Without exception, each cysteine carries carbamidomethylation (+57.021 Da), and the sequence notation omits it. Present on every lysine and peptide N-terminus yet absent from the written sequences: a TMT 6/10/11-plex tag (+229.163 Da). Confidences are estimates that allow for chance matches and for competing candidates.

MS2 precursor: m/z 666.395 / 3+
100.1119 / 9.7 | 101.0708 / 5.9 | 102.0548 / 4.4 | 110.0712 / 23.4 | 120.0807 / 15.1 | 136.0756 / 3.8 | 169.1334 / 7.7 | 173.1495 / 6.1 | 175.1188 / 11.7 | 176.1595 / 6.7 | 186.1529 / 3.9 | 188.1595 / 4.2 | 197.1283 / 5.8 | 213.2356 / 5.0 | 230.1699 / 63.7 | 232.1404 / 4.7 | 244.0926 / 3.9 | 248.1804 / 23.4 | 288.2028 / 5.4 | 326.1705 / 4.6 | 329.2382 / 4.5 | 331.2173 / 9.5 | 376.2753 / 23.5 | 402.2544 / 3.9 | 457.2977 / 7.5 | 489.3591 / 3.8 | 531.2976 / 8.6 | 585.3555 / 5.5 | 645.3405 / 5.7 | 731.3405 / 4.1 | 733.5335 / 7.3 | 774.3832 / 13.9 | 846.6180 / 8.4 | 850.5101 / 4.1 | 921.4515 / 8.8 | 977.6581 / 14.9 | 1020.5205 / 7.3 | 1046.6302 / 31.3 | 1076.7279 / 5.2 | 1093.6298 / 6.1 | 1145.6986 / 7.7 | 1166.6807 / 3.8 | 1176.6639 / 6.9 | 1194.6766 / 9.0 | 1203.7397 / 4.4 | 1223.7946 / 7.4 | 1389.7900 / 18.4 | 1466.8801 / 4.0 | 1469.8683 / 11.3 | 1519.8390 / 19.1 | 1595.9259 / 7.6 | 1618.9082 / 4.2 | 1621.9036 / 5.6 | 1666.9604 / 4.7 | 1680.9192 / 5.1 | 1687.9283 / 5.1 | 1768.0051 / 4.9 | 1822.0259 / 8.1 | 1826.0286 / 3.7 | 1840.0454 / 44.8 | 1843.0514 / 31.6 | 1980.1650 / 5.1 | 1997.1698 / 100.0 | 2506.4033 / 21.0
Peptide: TAENEFVMLKK [near certain, 99%]
Explained intensity: 44%
Bond coverage: 10 of 10
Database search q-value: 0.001
Protein match: Keratin, type II cytoskeletal 5 (KRT5, P13647)
Residues: 267-277
Protein's organism: Homo sapiens
Observed mass: 1996.163 Da
Peptide ends: one end was not made by the enzyme
Peaks accounted for:
102.0548: imm(E)
120.0807: imm(F)
230.1699: intact tag
331.2173: b1
376.2753: y1
402.2544: b2
531.2976: b3
645.3405: b4
733.5335: y2
774.3832: b5
846.6180: y3
921.4515: b6
977.6581: y4
1020.5205: b7
1076.7279: y5
1223.7946: y6
1466.8801: y8
1595.9259: y9
1621.9036: b10
1666.9604: y10
1997.1698: precursor

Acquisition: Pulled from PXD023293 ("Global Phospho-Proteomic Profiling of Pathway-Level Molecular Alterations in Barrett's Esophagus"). Sample: Homo sapiens. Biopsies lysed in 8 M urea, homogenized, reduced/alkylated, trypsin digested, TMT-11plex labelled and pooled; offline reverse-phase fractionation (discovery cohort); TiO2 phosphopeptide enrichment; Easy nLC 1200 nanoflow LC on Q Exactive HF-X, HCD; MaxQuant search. Experimental condition: material: esophageal biopsy; multiplexed: Barrett's esophagus, paired adjacent normal and non-Barrett's control biopsies. Enzyme: trypsin. Instrument | Q Exactive HF-X. Fragment m/z values are singly charged equivalents where a charge could be assigned, and as recorded otherwise.